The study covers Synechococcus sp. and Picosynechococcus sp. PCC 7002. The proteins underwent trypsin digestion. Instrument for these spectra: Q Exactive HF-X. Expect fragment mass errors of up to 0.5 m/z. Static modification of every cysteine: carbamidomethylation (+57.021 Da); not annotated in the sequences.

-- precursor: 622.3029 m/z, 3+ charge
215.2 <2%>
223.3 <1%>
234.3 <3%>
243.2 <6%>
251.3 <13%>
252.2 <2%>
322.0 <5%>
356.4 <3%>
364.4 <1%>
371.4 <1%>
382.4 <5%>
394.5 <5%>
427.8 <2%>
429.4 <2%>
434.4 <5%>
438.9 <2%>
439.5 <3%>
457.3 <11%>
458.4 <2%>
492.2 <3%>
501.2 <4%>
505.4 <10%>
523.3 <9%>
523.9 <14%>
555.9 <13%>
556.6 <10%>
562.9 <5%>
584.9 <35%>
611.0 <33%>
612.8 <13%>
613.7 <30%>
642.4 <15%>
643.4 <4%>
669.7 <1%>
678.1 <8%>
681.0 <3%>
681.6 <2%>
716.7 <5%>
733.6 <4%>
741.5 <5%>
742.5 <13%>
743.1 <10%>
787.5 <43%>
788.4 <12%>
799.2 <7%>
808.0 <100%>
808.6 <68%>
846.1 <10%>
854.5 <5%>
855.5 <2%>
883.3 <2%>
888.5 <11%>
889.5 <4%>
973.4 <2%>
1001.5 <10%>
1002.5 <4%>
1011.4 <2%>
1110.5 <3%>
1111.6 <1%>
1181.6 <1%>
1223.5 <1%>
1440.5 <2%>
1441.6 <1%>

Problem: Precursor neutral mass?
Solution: The expression (m/z − 1.00728) × 3 evaluates to 1863.887 Da.

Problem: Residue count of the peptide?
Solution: Residue count: 17.

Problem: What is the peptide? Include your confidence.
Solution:
- LHMEEDAGKLVHAGSDR, high

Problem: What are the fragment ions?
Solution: 251.3 (b2) | 322.0 (y6^2) | 382.4 (b3) | 434.4 (y4) | 492.2 (y9^2) | 505.4 (y5) | 555.9 (y11^2) | 562.9 (b10^2) | 584.9 (y16^3) | 613.7 (y12^2) | 642.4 (y6) | 643.4 (y6 M+1) | 678.1 (y13^2) | 681.0 (b12^2) | 716.7 (b13^2) | 733.6 (y14-18^2) | 741.5 (y7) | 742.5 (y14^2) | 799.2 (y15-18^2) | 808.0 (y15^2) | 846.1 (b16^2) | 854.5 (y8) | 855.5 (y8 M+1) | 1011.4 (b9)

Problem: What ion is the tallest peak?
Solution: The ion observed at m/z 808.0 is y15^2. It represents the last 15 residues (MEEDAGKLVHAGSDR), charge 2+.

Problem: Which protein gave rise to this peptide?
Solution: Aspartyl/glutamyl-tRNA(Asn/Gln) amidotransferase subunit B (gatB, B1XKN8, Picosynechococcus sp.), residues 135 to 151; number of other genes with the same peptide: 2.